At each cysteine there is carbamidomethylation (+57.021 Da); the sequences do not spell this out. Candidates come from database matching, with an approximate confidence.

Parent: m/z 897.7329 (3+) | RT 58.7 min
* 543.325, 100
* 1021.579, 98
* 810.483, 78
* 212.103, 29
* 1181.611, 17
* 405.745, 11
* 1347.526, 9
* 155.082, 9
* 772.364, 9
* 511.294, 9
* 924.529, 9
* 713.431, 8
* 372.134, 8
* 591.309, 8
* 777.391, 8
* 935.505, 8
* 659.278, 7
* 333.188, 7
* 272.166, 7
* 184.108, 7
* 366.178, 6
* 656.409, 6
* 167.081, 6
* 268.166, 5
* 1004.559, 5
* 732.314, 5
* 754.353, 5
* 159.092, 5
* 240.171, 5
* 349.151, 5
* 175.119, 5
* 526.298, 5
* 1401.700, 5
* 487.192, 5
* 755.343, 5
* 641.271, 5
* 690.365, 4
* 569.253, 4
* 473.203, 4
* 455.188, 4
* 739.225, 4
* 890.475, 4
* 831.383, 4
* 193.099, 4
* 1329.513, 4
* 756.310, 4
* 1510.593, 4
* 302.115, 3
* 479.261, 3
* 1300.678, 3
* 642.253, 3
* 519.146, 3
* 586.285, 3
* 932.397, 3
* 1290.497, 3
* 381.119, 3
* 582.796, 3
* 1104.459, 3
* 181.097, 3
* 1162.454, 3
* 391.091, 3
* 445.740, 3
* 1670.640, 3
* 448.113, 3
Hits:
* WDGQTAICDDGAGYCPNPGIPIGTR: very strong, 99%
Mods: only the fixed ones; Molecular formula: C114H171N33O39S2; Precursor error: -3.1 ppm; Bonds covered: 17 of 24; Residues the ladder does not order: W1-D2, G3-Q4, T5-A6, G11-A12, P21-I22, G23-T24
Identified fragments: 543.33 y5; 1021.58 y10; 810.48 y8; 212.10 internal-PN; 1181.61 y11; 405.75 y8²⁺; 1347.53 b13; 155.08 internal-PG; 772.36 b7; 511.29 y10²⁺; 924.53 y9; 713.43 y7; 372.13 internal-CPN; 591.31 y11²⁺; 659.28 b6; 333.19 y3; 272.17 y5²⁺; 184.11 internal-PN-CO; 366.18 internal-PNPG; 656.41 y6; 268.17 internal-PGI; 1004.56 y10-NH3; 754.35 b7-H2O; 159.09 immonium W; 349.15 internal-GAGY; 175.12 y1; 526.30 y5-NH3; 1401.70 y13; 487.19 b4; 755.34 b7-NH3; 641.27 b6-H2O; 1329.51 b13-H2O; 1510.59 b14; 302.12 b2; 479.26 internal-PNPGI; 642.25 b6-NH3; 932.40 b8; 1290.50 b12; 582.80 y11-NH3²⁺; 1162.45 b10; 391.09 internal-CDD; 448.11 internal-CDDG

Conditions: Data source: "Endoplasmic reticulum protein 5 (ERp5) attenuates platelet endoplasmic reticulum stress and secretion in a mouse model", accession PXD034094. Organism(s): Mus musculus. Experimental condition: genotype: wild type; material: platelet releasate; treatment: thrombin 0.5 U/ml; time: 5 min; sex: male. Proteolysis was carried out with trypsin. Instrument: Q Exactive HF, HCD.